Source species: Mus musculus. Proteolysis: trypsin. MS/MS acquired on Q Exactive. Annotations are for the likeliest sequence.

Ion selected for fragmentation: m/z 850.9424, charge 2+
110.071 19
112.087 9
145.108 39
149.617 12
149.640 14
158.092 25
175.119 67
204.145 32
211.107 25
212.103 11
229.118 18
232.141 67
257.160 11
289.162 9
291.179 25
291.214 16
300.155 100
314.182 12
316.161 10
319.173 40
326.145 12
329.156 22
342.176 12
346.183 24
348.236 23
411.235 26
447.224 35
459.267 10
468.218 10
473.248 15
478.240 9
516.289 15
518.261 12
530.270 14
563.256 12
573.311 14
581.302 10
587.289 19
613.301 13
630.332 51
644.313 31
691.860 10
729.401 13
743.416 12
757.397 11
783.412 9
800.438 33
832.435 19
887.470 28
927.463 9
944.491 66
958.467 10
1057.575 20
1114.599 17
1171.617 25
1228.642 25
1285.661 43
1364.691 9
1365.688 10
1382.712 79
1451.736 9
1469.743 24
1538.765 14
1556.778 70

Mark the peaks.
175.119: y1; 289.162: y3; 346.183: y4; 459.267: y5; 516.289: y6; 573.311: y7; 630.332: y8; 743.416: y9; 800.438: y10; 887.470: y11; 944.491: y12; 1057.575: y13; 1114.599: y14; 1171.617: y15; 1228.642: y16; 1285.661: y17; 1382.712: y18; 691.860: y18++; 232.141: b1; 319.173: b2; 473.248: b4; 530.270: b5; 587.289: b6; 644.313: b7; 757.397: b8; 958.467: b11; 1469.743: b18; 158.092: y1-NH3; 329.156: y4-NH3; 613.301: y8-NH3; 783.412: y10-NH3; 927.463: y12-NH3; 1364.691: y18-H2O; 1365.688: y18-NH3; 1451.736: b18-H2O; 204.145: a1; 291.179: a2; 729.401: a8; 212.103: internal PGG; 326.145: internal PGGGG; 112.087: immonium R-NH3; 145.108: whole tag

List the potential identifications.
1. (itraq4)-SSPGGGGLGSGLGGGLGGGR | 99%